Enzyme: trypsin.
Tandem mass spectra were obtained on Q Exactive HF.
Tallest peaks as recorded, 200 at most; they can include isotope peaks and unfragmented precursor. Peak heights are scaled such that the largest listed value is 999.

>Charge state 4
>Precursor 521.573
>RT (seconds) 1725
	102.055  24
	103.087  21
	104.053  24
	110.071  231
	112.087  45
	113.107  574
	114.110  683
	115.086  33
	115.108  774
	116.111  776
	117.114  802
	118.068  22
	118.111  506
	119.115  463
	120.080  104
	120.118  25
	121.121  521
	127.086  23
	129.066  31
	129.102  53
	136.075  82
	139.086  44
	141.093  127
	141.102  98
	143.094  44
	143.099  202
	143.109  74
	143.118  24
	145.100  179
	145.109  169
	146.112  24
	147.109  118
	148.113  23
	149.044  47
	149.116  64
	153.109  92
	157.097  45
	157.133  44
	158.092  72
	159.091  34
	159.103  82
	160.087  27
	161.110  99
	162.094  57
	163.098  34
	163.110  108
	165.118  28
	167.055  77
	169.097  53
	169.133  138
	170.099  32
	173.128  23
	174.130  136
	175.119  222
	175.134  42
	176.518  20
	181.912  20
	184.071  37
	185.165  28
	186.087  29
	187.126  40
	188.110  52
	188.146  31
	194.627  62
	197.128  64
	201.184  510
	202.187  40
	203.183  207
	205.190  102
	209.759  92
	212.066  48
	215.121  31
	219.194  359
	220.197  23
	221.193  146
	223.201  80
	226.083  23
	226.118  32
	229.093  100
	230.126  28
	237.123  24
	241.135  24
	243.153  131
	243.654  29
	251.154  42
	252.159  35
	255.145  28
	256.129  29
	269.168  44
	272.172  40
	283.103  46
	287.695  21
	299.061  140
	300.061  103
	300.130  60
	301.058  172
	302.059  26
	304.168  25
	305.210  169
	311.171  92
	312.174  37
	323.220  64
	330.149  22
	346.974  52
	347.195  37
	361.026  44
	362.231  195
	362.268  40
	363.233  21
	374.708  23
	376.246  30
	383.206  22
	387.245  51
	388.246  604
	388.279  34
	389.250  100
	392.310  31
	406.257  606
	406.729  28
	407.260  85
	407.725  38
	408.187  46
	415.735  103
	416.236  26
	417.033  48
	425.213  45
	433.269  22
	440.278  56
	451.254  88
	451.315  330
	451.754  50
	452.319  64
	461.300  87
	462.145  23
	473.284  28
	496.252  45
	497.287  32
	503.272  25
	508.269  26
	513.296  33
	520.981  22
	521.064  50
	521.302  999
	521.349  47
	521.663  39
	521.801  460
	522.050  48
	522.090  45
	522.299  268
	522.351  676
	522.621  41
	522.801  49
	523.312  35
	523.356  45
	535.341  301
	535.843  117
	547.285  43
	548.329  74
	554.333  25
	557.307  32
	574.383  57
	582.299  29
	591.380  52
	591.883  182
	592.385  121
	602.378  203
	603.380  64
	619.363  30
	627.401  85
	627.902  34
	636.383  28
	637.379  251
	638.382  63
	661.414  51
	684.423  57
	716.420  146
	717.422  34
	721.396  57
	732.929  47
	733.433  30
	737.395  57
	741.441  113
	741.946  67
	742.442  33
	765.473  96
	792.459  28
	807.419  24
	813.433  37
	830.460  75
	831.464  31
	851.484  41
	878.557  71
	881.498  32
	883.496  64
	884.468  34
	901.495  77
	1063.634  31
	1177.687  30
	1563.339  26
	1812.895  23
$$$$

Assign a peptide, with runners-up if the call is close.
[+304.2054]-TPVNNALK[+304.2054]DAK[+304.2054] (very likely)

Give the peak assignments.
113.107 = tag reporter | 114.110 = tag reporter | 115.108 = tag reporter | 116.111 = tag reporter | 117.114 = tag reporter | 118.111 = tag reporter | 119.115 = tag reporter | 120.118 = tag reporter | 121.121 = tag reporter | 300.130 = internal-NNA | 305.210 = cleaved tag | 311.171 = internal-PVN | 312.174 = internal-PVN iso1 | 406.257 = b1 | 407.260 = b1 iso1 | 425.213 = internal-PVNN | 451.315 = y1 | 452.319 = y1 iso1 | 496.252 = internal-PVNNA | 535.341 = y4^2+ | 535.843 = y4^2+ iso1 | 574.383 = a3 | 591.883 = y5^2+ | 592.385 = y5^2+ iso1 | 602.378 = b3 | 603.380 = b3 iso1 | 619.363 = y3-18 | 627.401 = y6^2+ | 627.902 = y6^2+ iso1 | 637.379 = y3 | 638.382 = y3 iso1 | 661.414 = internal-LK[+304.2054]D | 684.423 = y7^2+ | 716.420 = b4 | 717.422 = b4 iso1 | 732.929 = y8-17^2+ | 733.433 = y8-17^2+ iso1 | 741.441 = y8^2+ | 741.946 = y8^2+ iso1 | 742.442 = y8^2+ iso2 | 813.433 = b5-17 | 830.460 = b5 | 831.464 = b5 iso1 | 883.496 = b6-18 | 884.468 = b6-17 | 901.495 = b6

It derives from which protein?
Uncharacterized protein (LOC123102745, A0A3B6KEP5), residues 363 to 373; the same sequence is also encoded elsewhere (other genes: 5).

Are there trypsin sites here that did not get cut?
After K8; 1 in total.